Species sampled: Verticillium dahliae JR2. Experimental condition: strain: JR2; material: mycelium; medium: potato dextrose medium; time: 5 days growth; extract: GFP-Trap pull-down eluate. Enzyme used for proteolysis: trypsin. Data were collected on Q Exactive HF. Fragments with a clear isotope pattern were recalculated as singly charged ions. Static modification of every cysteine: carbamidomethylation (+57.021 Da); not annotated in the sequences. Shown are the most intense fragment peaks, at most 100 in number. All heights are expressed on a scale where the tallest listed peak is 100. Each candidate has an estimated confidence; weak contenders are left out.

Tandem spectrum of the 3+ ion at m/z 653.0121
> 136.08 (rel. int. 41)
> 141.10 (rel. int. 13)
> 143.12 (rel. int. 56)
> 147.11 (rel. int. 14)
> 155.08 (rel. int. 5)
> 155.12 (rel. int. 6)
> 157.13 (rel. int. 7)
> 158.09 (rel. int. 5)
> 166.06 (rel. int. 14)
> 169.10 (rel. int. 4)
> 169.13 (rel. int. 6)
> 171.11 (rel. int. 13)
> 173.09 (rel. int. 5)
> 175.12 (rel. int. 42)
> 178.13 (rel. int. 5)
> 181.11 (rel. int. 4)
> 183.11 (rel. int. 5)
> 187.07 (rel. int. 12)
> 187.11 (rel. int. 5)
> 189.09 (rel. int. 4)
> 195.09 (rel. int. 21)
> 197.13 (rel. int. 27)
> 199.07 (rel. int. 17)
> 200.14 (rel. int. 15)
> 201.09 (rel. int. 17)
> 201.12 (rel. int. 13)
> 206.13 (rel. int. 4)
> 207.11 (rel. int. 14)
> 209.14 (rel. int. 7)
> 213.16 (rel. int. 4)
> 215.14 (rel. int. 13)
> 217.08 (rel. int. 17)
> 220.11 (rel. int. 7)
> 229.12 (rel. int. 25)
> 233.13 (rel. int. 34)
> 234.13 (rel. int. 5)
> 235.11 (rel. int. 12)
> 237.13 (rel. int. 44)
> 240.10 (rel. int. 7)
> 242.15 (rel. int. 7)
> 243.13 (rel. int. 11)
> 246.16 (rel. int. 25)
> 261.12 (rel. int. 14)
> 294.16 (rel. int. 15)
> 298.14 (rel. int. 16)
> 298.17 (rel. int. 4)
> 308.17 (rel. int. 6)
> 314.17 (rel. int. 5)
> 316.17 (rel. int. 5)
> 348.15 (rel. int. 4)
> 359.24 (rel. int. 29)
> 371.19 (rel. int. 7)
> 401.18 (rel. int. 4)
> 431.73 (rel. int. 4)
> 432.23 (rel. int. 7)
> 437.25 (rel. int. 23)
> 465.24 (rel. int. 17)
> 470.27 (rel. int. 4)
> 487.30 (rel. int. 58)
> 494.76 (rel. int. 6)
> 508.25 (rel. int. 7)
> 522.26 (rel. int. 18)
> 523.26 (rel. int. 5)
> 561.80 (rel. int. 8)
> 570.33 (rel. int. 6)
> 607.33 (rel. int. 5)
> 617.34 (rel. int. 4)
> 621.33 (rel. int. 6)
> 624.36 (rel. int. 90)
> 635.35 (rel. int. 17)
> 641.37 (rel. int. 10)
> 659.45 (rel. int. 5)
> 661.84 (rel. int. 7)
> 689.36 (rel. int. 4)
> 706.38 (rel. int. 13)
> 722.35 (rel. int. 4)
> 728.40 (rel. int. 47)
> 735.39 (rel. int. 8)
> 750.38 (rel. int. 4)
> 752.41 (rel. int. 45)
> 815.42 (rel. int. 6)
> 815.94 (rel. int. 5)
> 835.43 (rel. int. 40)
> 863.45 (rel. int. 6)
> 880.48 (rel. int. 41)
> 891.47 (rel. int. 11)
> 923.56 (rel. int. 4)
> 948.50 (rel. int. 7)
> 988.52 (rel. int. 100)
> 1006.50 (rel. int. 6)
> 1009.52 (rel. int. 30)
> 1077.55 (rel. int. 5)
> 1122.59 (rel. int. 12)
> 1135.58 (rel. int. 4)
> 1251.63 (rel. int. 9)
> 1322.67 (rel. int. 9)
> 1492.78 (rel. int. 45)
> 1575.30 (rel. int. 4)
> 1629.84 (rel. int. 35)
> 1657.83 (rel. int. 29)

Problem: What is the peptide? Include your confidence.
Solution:
1) LDVHGIAELEQQHQIAR 99%

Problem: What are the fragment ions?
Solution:
y1 175.12
y2 246.16
y3 359.24
y4 487.30
y5 624.36
y6 752.41
y7 880.48
y8 1009.52
y9 1122.59
y9++ 561.80
y10 1251.63
y11 1322.67
y11++ 661.84
y13 1492.78
y14 1629.84
y14++ 815.42
b2 229.12
b4 465.24
b4++ 233.13
b5 522.26
b6 635.35
b7 706.38
b8 835.43
b9 948.50
b10 1077.55
y1-NH3 158.09
y4-NH3 470.27
y5-NH3 607.33
y6-NH3 735.39
y7-NH3 863.45
y7-NH3++ 432.23
b6-H2O 617.34
a2 201.12
a4 437.25
int(GI-CO) 143.12
int(GI) 171.11
int(AE-CO) 173.09
int(HG) 195.09
int(AE) 201.09
int(VH-CO) 209.14
int(EL-CO) 215.14
int(VH) 237.13
int(QI) 242.15
int(EL) 243.13
int(VHG) 294.16
int(HGI) 308.17
int(LEQ) 371.19

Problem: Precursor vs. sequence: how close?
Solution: Against the calculated m/z of 653.0132, the error is -1.7 ppm.